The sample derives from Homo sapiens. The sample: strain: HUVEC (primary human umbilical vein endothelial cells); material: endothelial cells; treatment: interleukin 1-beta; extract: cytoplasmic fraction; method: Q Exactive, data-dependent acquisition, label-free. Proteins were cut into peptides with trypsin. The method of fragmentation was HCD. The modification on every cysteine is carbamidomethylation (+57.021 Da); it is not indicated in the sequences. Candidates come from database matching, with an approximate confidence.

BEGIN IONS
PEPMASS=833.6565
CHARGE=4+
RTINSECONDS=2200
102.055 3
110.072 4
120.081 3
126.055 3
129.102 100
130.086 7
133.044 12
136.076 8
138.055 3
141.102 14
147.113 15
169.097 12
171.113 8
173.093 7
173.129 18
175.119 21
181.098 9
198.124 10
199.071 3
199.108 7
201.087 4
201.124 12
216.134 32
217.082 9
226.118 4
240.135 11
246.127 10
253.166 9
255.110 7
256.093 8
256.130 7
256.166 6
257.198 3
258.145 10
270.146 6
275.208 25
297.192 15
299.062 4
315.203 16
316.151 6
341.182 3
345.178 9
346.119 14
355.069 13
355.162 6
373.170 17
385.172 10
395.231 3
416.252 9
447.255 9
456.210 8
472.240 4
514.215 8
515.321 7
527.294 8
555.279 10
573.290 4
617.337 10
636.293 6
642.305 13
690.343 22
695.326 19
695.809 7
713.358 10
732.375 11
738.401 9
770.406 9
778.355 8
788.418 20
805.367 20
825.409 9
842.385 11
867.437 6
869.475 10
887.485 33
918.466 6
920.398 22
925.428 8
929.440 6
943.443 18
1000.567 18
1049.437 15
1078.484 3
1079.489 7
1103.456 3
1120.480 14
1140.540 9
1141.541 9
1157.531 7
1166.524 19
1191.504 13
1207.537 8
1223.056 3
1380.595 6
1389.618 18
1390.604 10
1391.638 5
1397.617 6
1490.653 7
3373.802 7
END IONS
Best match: SKVTVDTGVIPASEEKAETPTAAEDDNEGDKK [0.99]
Chemical formula: C138H227N37O58 | Calculated monoisotopic mass: 3330.5951 Da | Error: +0.5 ppm | Intensity explained: 55% | Source protein: Eukaryotic translation initiation factor 5B (EIF5B, O60841) | Precursor neutral mass: 3330.597 Da | Order taken from the database: S1-K2, D6-G8, P11-E18, P20-T21, N27-E28, G29-D30
Peak assignments: 102.055 (imm(E)); 129.102 (y1-H2O); 130.086 (y1-NH3); 147.113 (y1); 198.124 (b2-H2O); 199.108 (b2-NH3); 216.134 (b2); 240.135 (int(TGV-H2O)); 256.130 (int(PAS)); 257.198 (y2-H2O); 258.145 (int(TGV)); 270.146 (int(PTA)); 275.208 (y2); 297.192 (b3-H2O); 315.203 (b3); 316.151 (int(TVD)); 341.182 (int(PTAA)); 373.170 (int(VDTG)); 385.172 (int(PASE)); 416.252 (b4); 447.255 (y4); 514.215 (int(PASEE)); 515.321 (b5); 642.305 (int(PASEEK)); 690.343 (y6); 770.406 (b8-H2O); 788.418 (b8); 805.367 (y7); 869.475 (b9-H2O); 887.485 (b9); 920.398 (y8); 1000.567 (b10); 1049.437 (y9); 1103.456 (y10-NH3); 1120.480 (y10); 1157.531 (y22-H2O^2); 1166.524 (y22^2); 1191.504 (y11); 1223.056 (y23^2); 1389.618 (y13); 1490.653 (y14)